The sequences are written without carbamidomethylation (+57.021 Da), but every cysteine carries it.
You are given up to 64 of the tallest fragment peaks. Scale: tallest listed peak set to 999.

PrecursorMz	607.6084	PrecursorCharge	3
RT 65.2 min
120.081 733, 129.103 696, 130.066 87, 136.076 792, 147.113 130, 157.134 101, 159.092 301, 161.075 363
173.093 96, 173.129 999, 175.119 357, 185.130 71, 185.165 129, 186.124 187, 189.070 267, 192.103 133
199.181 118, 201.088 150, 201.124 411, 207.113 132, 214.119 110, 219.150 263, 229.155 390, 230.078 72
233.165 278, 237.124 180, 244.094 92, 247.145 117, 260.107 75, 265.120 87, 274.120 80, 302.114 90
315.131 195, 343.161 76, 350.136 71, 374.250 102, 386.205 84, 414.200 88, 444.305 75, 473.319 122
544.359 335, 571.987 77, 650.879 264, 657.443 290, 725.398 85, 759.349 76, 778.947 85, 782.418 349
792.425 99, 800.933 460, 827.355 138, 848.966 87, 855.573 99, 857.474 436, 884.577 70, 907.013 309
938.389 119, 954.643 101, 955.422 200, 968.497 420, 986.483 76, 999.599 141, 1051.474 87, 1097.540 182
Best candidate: GMAYDWEWGSTAYKR (prob. 0.99)
Mods: none
Chemical formula: C83H113N21O24S
Monoisotopic mass: 1819.7988 Da
Source protein: Polyamine aminopropyltransferase (speE, H9UE58)
Cleavage: one end was not made by the enzyme
Residues the ladder does not order: G1-M2, Y4-W6, S10-K14
Fragment matches: 175.12 -> y1; 725.40 -> y6; 782.42 -> y7; 968.50 -> y8; 1097.54 -> y9; 189.07 -> b2; 260.11 -> b3; 161.08 -> a2; 350.14 -> internal AYD; 136.08 -> imm. Y; 159.09 -> imm. W

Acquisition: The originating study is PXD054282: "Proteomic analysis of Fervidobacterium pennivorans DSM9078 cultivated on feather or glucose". organism=Fervidobacterium pennivorans DSM 9078. Experimental condition: strain: DSM 9078; genome: CP003260. Proteins were cut into peptides with trypsin. The instrument was Orbitrap Exploris 480.